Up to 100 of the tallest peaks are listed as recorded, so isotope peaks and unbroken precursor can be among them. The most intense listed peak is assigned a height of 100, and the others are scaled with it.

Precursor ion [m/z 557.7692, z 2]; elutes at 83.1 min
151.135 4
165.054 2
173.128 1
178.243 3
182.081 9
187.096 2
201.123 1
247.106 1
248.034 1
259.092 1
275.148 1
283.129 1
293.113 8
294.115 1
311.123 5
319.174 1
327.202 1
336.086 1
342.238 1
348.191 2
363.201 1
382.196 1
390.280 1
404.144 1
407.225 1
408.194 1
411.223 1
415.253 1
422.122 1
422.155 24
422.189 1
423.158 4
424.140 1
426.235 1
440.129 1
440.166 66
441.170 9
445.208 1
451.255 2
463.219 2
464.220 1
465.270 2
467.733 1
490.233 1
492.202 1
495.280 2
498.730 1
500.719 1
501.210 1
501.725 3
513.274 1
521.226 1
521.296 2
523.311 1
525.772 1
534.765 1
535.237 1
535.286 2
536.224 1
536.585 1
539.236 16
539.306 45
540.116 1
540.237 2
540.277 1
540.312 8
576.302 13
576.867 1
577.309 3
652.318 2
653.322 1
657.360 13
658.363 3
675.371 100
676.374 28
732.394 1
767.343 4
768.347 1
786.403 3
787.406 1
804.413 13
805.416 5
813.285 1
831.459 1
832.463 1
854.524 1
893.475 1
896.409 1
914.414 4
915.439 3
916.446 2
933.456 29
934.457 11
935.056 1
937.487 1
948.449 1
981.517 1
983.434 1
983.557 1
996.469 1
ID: TVFDLVEEY
P(correct): 99%
Elemental formula: C52H75N9O18; Calculated monoisotopic mass: 1113.5230 Da; Mass error: +0.8 ppm; Share of listed intensity explained: 77%; Bond coverage: 7 of 8; Source protein: Nuclear pore complex protein Nup107 (NUP107, P57740); Protein positions: 169-177
Identified fragments: 675.371 -> b6, 440.166 -> y3, 933.456 -> b8, 676.374 -> b6 iso1, 422.155 -> y3-H2O, 539.236 -> y4, 804.413 -> b7, 576.302 -> b5, 657.360 -> b6-H2O, 934.457 -> b8 iso1, 182.081 -> y1, 441.170 -> y3 iso1, 293.113 -> y2-H2O, 805.416 -> b7 iso1, 311.123 -> y2, 914.414 -> y7, 767.343 -> y6, 423.158 -> y3-H2O iso1, 915.439 -> b8-H2O, 658.363 -> b6-H2O iso1, 786.403 -> b7-H2O, 577.309 -> b5 iso1, 348.191 -> b3, 916.446 -> b8-H2O iso1, 652.318 -> y5, 463.219 -> b4, 540.237 -> y4 iso1, 445.208 -> b4-H2O, 787.406 -> b7-H2O iso1, 201.123 -> b2, 259.092 -> internal EE, 173.128 -> a2, 768.347 -> y6 iso1, 464.220 -> b4 iso1, 294.115 -> y2-H2O iso1, 653.322 -> y5 iso1, 521.226 -> y4-H2O, 896.409 -> y7-H2O

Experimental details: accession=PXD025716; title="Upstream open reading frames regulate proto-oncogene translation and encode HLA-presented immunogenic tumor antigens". Material from Homo sapiens was analysed. Experimental condition: material: CD34-enriched hematopoietic progenitor cells from mobilized blood; clinical group: benign (no hematological malignancy); extract: HLA class I peptides (W6/32 immunoaffinity); method: nano-LC-MS/MS, Orbitrap Fusion Lumos, CID, positive. Keep in mind that nobody digested this sample with a protease before measuring it. The spectra were recorded with CID fragmentation.